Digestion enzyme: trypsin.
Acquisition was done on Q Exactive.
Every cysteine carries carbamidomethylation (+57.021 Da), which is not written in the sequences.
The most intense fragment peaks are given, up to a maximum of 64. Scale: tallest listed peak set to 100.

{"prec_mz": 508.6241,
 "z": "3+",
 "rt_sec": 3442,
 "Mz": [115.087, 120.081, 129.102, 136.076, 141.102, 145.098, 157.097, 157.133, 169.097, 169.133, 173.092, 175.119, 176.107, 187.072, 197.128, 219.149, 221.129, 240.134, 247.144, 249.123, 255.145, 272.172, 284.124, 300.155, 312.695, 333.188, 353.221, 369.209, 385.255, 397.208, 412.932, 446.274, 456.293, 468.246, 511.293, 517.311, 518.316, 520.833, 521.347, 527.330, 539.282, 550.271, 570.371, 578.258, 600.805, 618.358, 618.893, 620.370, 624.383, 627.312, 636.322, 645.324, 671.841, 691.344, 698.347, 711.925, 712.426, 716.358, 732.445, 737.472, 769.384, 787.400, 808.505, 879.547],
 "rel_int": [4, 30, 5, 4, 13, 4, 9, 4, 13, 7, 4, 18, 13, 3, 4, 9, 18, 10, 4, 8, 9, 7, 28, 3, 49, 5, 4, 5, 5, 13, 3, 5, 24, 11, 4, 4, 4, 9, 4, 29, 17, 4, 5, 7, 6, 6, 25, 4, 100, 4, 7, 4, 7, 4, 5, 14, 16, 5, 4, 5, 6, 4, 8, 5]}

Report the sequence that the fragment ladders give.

A precursor at m/z 508.6241 with charge 3+ means a neutral mass of 1522.850 Da.

y fragments, read from the C-terminus, starting with one water and one proton (19.018):
y1 175.119: +156.101 = R
y2 272.172: +97.053 = P
y3 385.255: +113.083 = L/I
y4 456.293: +71.038 = A
y5 527.330: +71.037 = A
y6 624.383: +97.053 = P
y7 737.472: +113.089 = L/I
y8 808.505: +71.033 = A
y9 879.547: +71.042 = A
Interval from the last y ion to the full peptide (MH+): 644.31 = a gap, not read here

In the b series, reading runs from the N-terminus and begins at a proton (1.007):
b2 249.123: +248.116 = tentatively F + T, order unknown
b? 645.324: +396.201 = a gap, not read here
b? 716.358: +71.034 = A
b? 787.400: +71.042 = A

These singly charged ions give only part of the sequence: [248.116][396.201]AALPAALPR. Read L as L or I.

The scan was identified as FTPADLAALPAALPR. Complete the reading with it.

The gap of 248.116 is FT, calculated 248.116.
The gap of 396.201 is PADL, calculated 396.201.
Whole peptide: calculated 1522.851 Da, measured 1522.850.

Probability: 99%
Fragment annotation:
ion	m/z
y1	175.119
y2	272.172
y3	385.255
y4	456.293
y5	527.330
y6	624.383
y6 2+	312.695
y7	737.472
y8	808.505
y9	879.547
b2	249.123
b6	645.324
b7	716.358
b8	787.400
y2-NH3	255.145
b6-H2O	627.312
b7-H2O	698.347
b8-H2O	769.384
a2	221.129
int(PA-CO)	141.102
int(PA)	169.097
int(AD)	187.072
int(PAA)	240.134
int(PAD)	284.124
int(ADL)	300.155
int(AALP)	353.221
int(PADL)	397.208
int(PADLA)	468.246
int(PADLAA)	539.282
Imm-F	120.081
Likely also present: FVTAGDVVLTALGTR, 3+, precursor 507.29. Ions: b2 247.144, y3 333.188, y4 446.274, y5 517.311, y6 618.358